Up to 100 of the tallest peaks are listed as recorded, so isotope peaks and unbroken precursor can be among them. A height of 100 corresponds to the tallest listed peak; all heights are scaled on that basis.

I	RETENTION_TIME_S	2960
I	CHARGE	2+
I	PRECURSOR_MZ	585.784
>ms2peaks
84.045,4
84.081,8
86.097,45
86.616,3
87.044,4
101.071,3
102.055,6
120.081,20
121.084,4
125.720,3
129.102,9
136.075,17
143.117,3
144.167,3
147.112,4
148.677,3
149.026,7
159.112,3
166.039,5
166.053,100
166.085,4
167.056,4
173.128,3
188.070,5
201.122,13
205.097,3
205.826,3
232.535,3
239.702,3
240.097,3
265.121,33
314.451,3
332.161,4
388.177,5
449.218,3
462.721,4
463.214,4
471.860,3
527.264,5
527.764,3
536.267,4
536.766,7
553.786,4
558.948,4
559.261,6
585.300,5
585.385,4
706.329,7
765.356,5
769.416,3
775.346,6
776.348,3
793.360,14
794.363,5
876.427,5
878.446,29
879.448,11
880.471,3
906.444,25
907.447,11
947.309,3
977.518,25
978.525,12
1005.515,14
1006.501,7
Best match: [-17.0265]-QQYRFSIVM[+15.9949]
ID confidence: 0.99
Also possible: n/a
Formula: C53H79N13O15S
Theoretical neutral mass: 1169.5539 Da
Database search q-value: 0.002
Protein match: Inverted formin-2 (INF2, Q27J81)
Location: 174-182
Measured neutral mass: 1169.553 Da
Order taken from the database: Q1-Q2, Y3-R4
Peak labels: 84.045 [a1], 86.097 [L/I immonium], 101.071 [Q immonium], 102.055 [y1-CH4SO], 120.081 [F immonium], 121.084 [F immonium isotope], 136.075 [Y immonium], 166.053 [y1], 167.056 [y1 isotope], 201.122 [y2-CH4SO], 240.097 [b2], 265.121 [y2], 388.177 [b6-H2O++], 553.786 [precursor-CH4SO++], 559.261 [b4], 706.329 [b5], 775.346 [b6-H2O], 776.348 [b6-H2O isotope], 793.360 [b6], 794.363 [b6 isotope], 878.446 [a7], 879.448 [a7 isotope], 906.444 [b7], 907.447 [b7 isotope], 977.518 [a8], 978.525 [a8 isotope], 1005.515 [b8]

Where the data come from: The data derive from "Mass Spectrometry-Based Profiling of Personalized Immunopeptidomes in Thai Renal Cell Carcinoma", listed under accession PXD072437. Sample species: Homo sapiens. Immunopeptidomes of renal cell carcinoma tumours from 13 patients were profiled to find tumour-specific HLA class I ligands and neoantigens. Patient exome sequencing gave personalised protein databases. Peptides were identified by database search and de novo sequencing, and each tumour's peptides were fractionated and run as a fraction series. Recorded for this sample: material: kidney tumour tissue; clinical group: renal cell carcinoma; extract: HLA class I immunopeptides (W6/32 immunoprecipitation); fraction: 7. The peptides under study were measured in the absence of a protease digestion step. MS instrument: Q Exactive HF.